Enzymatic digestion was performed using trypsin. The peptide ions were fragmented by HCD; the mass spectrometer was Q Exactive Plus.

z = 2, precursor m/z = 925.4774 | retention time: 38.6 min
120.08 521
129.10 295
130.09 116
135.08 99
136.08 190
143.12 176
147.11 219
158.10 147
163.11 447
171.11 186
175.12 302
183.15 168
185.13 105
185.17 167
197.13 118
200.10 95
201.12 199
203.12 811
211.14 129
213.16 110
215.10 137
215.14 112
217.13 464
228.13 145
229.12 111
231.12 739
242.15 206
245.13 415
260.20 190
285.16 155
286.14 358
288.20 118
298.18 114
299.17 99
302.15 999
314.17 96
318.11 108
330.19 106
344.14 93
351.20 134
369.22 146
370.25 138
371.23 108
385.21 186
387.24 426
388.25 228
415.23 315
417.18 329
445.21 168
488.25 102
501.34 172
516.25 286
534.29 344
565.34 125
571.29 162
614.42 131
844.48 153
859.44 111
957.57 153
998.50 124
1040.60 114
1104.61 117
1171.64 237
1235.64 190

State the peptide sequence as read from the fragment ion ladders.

Charge 2+ and m/z 925.4774 put the neutral mass of the precursor at 1848.940 Da.

The y ladder begins at 19.018 (water plus a proton) and is read from the C-terminus:
y1 147.11: +128.09 = K
y2 260.20: +113.09 = L/I
y3 388.25: +128.05 = Q
y4 501.34: +113.09 = L/I
y5 614.42: +113.08 = L/I
y7 844.48: +230.06 = tentatively D + D
y8 957.57: +113.09 = L/I
y9 1104.61: +147.04 = M(+15.99)
y10 1235.64: +131.03 = M
From the final y ion to the full peptide (MH+): 614.31 = an unread stretch

b series | from N-terminus | start H+ (1.007):
b2 231.12: +230.11 = tentatively M + V, order unknown
b3 330.19: +99.07 = V
b4 445.21: +115.02 = D
b5 516.25: +71.04 = A

Joining the ladders at b 516.25 and y 1235.64: 99.06 = V

These singly charged ions give only part of the sequence: [230.11]VDAVMM[Oxidation]L[230.06]LLQLK. L = Leu or Ile.

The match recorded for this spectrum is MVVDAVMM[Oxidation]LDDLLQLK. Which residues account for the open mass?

MV weighs 230.109, for the gap of 230.11.
DD weighs 230.054, for the gap of 230.06.
Peptide mass: 1848.940 Da (calculated).

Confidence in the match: very likely, 90%
Not ruled out: MVVDAVM[Oxidation]MLDDLLQLK, long shot, 10%
Peak identities (best match): 147.11 y1, 260.20 y2, 388.25 y3, 501.34 y4, 614.42 y5, 844.48 y7, 957.57 y8, 1104.61 y9, 1235.64 y10, 231.12 b2, 330.19 b3, 445.21 b4, 516.25 b5, 129.10 y1-H2O, 130.09 y1-NH3, 370.25 y3-H2O, 371.23 y3-NH3, 1040.60 y9-CH4SO, 1171.64 y10-CH4SO, 203.12 a2, 488.25 a5, 286.14 int VDA, 314.17 int VVD, 344.14 int LDD, 385.21 int VVDA, 417.18 int DAVM